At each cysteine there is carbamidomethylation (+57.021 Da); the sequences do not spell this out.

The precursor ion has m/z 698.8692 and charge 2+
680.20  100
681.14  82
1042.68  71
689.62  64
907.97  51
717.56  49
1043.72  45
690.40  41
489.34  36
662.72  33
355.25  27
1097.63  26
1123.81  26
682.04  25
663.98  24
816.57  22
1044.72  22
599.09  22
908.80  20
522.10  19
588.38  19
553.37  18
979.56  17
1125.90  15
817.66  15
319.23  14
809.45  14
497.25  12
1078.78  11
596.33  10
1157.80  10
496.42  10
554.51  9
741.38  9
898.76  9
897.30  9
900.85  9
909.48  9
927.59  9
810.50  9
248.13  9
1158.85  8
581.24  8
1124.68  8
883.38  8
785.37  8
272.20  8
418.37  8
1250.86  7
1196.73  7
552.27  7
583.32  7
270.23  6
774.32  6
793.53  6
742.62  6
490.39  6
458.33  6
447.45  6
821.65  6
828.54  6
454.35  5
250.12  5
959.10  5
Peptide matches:
1. (-17.03)-QKDPEVEVAVATK - firm, 99%
Modified residues: cyclisation to pyroglutamate on the N-terminus; Molecular formula: C61H101N15O22; Calculated mass: 1395.7246 Da; Mass error: -0.5 ppm; Cleavages seen: 10 of 12; Residues whose order the peaks leave open: Q1-K2, P4-E5
Fragment ions: 248.13 [y2], 319.23 [y3], 418.37 [y4], 489.34 [y5], 588.38 [y6], 717.56 [y7], 816.57 [y8], 1042.68 [y10], 522.10 [y10++], 1157.80 [y11], 355.25 [b3], 581.24 [b5], 680.20 [b6], 809.45 [b7], 979.56 [b9], 1078.78 [b10], 1250.86 [b12], 927.59 [y9-H2O], 553.37 [a5], 689.62 [prec-H2O++], 490.39 [y5 isotope], 810.50 [b7 isotope], 817.66 [y8 isotope], 1043.72 [y10 isotope], 1158.85 [y11 isotope]

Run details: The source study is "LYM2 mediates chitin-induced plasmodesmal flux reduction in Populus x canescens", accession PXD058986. The sample was sourced from Populus tremula x Populus alba. Conditions of this sample: strain: INRA 717-1B4; material: leaf; extract: chitin bead affinity pull-down, SDS-PAGE gel slice in-gel tryptic digest. The digestion used trypsin. Mass spectrometer: LTQ Orbitrap Velos. MS2 resolution: low (0.5 m/z tolerance).